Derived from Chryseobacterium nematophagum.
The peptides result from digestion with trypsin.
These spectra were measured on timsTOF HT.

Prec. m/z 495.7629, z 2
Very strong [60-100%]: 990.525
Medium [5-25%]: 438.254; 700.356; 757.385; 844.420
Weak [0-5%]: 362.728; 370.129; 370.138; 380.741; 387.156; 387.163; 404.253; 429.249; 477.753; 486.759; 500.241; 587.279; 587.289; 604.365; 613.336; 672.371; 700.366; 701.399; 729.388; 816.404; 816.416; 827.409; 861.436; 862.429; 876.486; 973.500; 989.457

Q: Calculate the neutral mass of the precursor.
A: (m/z − 1.00728) × 2 = 989.511 Da.

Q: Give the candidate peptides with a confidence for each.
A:
- DDRISLGSK (99%)

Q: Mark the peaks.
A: 990.53: p; 757.39: b7; 844.42: b8; 438.25: y8^2; 587.28: b5; 700.37: b6; 729.39: a7; 672.37: a6; 380.74: y7^2; 604.37: y6; 429.25: y8-18^2; 500.24: b4; 486.76: p-18^2; 370.14: b3-17; 387.16: b3; 404.25: y4

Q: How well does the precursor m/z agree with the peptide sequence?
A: The calculated m/z is 495.7644, so the error is -3.0 ppm.

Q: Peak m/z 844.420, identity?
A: m/z 844.420: b8, the first 8 residues (DDRISLGS), charge 1+.

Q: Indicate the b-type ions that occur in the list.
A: b3, b4, b5, b6, b7 and b8.

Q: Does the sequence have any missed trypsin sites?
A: Number missed: 1, directly after R3.